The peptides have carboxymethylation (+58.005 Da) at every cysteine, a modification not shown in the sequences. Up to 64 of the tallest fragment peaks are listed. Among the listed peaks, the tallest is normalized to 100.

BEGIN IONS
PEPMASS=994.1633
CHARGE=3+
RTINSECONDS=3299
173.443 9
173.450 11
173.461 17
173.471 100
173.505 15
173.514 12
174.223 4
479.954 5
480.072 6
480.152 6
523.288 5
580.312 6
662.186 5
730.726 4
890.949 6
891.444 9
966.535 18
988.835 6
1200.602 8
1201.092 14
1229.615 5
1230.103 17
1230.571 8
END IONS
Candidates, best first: {"GPTGPIGPP[Oxidation]GPAGQP[Oxidation]GDKGESGAP[Oxidation]GLP[Oxidation]GIAGPR": 0.30}
Assigned peaks: 966.535 = y10; 890.949 = y19(2+); 1201.092 = y26(2+); 1229.615 = y27(2+) +G; 523.288 = b6; 580.312 = b7 +G; 1200.602 = b14; 891.444 = y19(2+) iso1

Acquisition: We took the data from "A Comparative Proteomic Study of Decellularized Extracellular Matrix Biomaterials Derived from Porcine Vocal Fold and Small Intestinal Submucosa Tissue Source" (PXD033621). The sample analysed here came from Sus scrofa. The peptides result from digestion with trypsin. The spectra were recorded on Orbitrap Fusion.